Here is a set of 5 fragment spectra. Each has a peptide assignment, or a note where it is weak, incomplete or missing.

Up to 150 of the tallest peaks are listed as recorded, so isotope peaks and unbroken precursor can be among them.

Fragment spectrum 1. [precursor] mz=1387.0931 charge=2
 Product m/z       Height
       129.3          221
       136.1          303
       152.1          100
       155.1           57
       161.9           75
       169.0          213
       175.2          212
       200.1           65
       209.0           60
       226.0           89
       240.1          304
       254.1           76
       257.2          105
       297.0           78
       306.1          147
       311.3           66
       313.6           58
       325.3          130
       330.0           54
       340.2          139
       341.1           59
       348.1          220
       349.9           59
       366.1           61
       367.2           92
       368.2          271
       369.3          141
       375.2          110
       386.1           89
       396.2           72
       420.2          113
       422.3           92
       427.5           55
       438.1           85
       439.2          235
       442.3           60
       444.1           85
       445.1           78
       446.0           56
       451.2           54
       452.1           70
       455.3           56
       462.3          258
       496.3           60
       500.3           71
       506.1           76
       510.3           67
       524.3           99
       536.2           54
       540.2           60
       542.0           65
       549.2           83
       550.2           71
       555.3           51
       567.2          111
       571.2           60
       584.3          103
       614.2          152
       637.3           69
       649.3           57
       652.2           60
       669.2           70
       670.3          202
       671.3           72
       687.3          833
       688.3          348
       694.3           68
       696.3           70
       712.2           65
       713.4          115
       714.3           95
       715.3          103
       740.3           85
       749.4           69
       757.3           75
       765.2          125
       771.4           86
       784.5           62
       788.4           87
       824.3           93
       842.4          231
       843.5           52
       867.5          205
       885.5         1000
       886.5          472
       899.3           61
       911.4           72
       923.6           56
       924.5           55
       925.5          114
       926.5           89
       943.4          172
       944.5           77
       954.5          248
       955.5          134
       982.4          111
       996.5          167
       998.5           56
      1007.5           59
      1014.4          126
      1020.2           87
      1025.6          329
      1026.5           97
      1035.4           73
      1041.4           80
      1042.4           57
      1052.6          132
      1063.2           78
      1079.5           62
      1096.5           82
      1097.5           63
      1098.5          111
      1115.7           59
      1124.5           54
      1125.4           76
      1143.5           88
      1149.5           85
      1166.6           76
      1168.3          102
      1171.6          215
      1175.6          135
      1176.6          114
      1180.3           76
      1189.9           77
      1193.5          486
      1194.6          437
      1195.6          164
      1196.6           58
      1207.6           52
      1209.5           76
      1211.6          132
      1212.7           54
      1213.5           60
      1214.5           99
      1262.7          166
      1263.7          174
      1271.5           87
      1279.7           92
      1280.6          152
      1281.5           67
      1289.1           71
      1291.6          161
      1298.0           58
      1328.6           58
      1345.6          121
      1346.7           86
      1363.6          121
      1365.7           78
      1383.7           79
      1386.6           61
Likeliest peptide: no reliable match

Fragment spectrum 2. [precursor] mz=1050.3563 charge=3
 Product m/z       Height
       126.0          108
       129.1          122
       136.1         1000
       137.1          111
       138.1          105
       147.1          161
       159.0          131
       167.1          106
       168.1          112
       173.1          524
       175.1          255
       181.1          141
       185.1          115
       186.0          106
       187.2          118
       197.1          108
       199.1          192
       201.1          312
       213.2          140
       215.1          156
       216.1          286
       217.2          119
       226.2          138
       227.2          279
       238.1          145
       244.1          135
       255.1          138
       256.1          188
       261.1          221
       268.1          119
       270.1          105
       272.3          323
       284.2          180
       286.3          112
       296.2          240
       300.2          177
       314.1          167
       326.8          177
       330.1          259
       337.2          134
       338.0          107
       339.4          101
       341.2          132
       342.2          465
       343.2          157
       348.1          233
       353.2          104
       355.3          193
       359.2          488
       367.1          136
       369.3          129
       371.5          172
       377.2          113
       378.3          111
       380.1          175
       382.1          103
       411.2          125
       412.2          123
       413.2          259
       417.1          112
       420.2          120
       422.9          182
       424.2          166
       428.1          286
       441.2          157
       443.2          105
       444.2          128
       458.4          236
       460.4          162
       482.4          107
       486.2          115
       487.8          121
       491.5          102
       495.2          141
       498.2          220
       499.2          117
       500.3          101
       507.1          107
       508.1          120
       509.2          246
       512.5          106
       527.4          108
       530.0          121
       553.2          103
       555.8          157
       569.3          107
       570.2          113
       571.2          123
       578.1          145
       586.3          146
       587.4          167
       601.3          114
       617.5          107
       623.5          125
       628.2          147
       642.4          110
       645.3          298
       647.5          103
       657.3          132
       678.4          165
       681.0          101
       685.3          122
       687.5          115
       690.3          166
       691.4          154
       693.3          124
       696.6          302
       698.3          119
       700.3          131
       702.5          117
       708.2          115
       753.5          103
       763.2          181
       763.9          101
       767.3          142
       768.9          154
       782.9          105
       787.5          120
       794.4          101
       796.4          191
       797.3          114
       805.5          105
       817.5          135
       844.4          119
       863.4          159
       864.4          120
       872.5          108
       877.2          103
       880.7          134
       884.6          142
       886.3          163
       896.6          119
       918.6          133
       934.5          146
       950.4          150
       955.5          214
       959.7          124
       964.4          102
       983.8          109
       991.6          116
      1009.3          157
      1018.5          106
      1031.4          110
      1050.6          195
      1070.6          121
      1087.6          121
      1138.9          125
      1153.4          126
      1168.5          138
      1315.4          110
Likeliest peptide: SIS[+79.9663]QS[+79.9663]STDSYSSAASYTDS[+79.9663]S[+79.9663]DDEVSPR, 20% / SIS[+79.9663]QSS[+79.9663]TDSYSSAASYTDS[+79.9663]S[+79.9663]DDEVSPR, 15% / SIS[+79.9663]QSST[+79.9663]DSYSSAASYTDS[+79.9663]S[+79.9663]DDEVSPR, 10% / SIS[+79.9663]QSSTDS[+79.9663]YSSAASYTDS[+79.9663]S[+79.9663]DDEVSPR, 5%
The doubt is over which residue is modified.
Marked peaks under the best match: y1 (175.1), y2 (272.3), y3 (359.2), b2 (201.1), y2-NH3 (255.1), y3-NH3 (342.2), y5-H2O (569.3), y6-NH3 (685.3), b3-H3PO4 (270.1), a2 (173.1), imm(Y) (136.1)

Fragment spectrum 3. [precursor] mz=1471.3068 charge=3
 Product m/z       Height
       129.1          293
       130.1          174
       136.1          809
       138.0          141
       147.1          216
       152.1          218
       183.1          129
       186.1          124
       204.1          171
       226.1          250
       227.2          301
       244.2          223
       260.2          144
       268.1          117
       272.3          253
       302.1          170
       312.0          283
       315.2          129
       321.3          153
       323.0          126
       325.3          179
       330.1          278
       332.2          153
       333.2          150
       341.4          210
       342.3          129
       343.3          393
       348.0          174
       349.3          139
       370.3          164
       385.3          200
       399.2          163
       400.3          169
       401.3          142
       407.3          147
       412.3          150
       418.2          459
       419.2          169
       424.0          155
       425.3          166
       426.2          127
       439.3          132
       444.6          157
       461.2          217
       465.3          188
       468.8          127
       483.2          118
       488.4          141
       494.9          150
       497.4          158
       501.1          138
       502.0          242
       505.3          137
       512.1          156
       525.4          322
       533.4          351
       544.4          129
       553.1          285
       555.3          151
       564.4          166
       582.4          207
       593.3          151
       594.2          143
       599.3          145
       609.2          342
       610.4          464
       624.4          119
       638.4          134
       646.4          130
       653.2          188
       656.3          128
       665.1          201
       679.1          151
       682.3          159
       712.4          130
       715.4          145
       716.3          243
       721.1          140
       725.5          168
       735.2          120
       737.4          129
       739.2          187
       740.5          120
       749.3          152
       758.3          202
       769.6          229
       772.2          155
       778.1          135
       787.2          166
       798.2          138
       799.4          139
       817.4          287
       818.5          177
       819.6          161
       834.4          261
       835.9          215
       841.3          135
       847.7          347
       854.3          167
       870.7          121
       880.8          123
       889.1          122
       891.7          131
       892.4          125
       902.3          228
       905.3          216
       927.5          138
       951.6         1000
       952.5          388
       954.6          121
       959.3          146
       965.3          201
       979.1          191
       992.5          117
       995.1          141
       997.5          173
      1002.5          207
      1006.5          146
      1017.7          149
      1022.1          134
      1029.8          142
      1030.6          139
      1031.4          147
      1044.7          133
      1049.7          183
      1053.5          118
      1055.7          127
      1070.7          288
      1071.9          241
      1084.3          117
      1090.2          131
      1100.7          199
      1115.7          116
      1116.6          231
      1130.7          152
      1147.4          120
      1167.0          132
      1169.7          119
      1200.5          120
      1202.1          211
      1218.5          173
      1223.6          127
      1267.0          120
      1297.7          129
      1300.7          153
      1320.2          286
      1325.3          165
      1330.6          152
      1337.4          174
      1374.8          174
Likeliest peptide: unassigned

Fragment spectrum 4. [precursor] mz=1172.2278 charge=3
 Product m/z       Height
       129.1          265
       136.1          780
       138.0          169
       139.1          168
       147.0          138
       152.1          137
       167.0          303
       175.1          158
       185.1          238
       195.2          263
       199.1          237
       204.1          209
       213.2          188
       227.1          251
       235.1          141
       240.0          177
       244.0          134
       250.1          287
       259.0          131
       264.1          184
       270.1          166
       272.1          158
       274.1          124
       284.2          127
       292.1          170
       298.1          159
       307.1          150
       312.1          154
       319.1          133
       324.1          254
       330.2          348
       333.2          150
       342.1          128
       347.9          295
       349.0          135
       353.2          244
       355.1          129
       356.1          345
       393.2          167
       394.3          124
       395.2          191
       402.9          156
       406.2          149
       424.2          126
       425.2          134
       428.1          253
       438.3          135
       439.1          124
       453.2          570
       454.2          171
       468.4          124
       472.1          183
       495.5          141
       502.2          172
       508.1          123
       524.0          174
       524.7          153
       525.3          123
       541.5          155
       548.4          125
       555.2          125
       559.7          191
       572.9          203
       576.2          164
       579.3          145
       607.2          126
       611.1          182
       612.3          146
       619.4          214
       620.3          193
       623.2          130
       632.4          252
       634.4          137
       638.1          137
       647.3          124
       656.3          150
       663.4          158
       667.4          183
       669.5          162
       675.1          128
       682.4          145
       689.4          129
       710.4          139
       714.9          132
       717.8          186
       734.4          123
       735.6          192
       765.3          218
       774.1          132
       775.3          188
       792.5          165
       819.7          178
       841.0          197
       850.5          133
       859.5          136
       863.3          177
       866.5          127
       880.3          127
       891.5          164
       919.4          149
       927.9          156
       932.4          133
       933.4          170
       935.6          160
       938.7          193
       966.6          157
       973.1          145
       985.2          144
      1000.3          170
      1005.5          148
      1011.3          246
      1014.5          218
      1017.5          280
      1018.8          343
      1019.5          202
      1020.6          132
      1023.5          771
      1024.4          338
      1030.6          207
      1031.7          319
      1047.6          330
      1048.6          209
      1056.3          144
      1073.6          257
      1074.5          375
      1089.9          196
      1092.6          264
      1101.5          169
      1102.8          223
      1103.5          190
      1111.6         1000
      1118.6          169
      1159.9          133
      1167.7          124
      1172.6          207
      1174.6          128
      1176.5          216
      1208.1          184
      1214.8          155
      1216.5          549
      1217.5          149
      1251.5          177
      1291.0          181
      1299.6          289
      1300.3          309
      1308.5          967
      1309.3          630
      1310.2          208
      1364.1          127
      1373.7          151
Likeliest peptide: no reliable match

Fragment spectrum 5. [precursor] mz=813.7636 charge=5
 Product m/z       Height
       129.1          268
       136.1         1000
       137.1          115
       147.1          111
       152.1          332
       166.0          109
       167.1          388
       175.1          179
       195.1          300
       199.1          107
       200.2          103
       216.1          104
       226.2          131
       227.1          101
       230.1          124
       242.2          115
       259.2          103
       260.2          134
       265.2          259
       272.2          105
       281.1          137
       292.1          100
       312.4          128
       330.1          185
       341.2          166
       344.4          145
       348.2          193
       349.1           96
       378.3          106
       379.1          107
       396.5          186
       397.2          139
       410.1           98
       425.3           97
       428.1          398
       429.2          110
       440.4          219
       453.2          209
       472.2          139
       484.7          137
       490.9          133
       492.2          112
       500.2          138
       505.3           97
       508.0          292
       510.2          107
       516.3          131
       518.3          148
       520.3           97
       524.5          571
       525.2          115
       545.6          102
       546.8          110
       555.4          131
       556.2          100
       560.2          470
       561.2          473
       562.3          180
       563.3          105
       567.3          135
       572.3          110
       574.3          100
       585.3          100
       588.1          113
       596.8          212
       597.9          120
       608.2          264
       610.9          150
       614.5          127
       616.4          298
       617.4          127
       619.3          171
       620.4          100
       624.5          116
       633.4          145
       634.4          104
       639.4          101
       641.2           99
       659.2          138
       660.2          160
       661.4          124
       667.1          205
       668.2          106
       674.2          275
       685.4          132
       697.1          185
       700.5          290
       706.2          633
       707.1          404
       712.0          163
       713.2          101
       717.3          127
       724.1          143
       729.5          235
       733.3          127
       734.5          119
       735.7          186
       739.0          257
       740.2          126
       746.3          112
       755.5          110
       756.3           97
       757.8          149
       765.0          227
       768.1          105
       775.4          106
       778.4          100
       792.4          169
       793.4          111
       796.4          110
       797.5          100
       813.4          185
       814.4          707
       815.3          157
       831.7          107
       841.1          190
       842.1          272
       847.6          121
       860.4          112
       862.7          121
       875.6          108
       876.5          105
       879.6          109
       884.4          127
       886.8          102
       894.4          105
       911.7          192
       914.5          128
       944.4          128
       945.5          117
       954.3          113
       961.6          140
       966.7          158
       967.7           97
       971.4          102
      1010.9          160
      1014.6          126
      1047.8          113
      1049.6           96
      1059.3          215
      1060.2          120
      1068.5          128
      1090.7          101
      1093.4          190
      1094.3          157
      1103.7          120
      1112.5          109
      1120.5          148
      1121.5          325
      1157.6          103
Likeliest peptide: IAKT[+79.9663]PS[+79.9663]PPEEPS[+79.9663]PLPS[+79.9663]PTAS[+79.9663]PNHTLAPASPAPVRPR, 55% / IAKT[+79.9663]PS[+79.9663]PPEEPS[+79.9663]PLPS[+79.9663]PT[+79.9663]ASPNHTLAPASPAPVRPR, 40%
The doubt is over which residue is modified.
Source protein: Amphiphysin (Amph, Q7TQF7)
Marked peaks under the best match: y1 (175.1), y2 (272.2), y5 (624.5), y7 (792.4), y8 (879.6), y10 (1047.8), y10++ (524.5), y11++ (560.2), b2-H2O (167.1), b10-H3PO4 (1112.5), y3 or b7++ (428.1), y7 iso1 (793.4)

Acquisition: Organism(s): Mus musculus. The measurements were made on Orbitrap Fusion Lumos. Low-resolution MS/MS; allow 0.5 m/z on fragment masses.